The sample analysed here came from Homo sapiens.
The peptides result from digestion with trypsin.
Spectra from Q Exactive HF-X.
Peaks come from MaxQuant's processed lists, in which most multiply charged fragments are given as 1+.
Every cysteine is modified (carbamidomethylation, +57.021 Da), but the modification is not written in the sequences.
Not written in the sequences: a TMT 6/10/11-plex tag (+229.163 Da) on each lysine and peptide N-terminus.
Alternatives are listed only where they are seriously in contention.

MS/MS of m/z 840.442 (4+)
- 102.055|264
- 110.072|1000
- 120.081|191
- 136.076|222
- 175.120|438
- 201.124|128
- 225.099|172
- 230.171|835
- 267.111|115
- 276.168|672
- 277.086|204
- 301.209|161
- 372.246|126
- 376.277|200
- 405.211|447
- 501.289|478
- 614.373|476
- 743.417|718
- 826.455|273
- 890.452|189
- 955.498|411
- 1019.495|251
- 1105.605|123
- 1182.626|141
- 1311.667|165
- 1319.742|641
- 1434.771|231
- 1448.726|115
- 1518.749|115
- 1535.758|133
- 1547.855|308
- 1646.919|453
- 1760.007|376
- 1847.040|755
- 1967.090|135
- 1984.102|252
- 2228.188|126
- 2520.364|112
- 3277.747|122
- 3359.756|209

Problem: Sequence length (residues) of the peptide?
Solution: The peptide has 25 residues.

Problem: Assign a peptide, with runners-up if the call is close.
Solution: {"AAELEM[Oxidation]ELNEHSLVIDTLKEVDETR": "near certain, 99%"}

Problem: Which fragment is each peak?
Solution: {"y(1)": 175.120, "y(2)": 276.168, "y(3)": 405.211, "y(7)": 1105.605, "y(9)": 1319.742, "y(10)": 1434.771, "y(11)": 1547.855, "y(12)": 1646.919, "y(13)": 1760.007, "y(14)": 1847.040, "y(15)": 1984.102, "b(1)": 301.209, "b(2)": 372.246, "b(3)": 501.289, "b(4)": 614.373, "b(5)": 743.417, "b(6)": 890.452, "b(7)": 1019.495, "b(6)-CH4SO": 826.455, "b(7)-CH4SO": 955.498, "b(9)-CH4SO": 1182.626, "b(10)-CH4SO": 1311.667, "b(11)-CH4SO": 1448.726, "b(12)-CH4SO": 1535.758, "SL internal": 201.124, "HS internal": 225.099, "EH internal": 267.111, "EM[Oxidation] internal": 277.086, "imm. E": 102.055, "imm. H": 110.072, "whole tag": 230.171}

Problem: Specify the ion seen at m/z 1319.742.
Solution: Ion y(9) is the peak at m/z 1319.742: the last 9 residues (TLKEVDETR), charge 1+.

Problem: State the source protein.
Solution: Prefoldin subunit 2 (PFDN2, Q9UHV9), residues 44 to 68.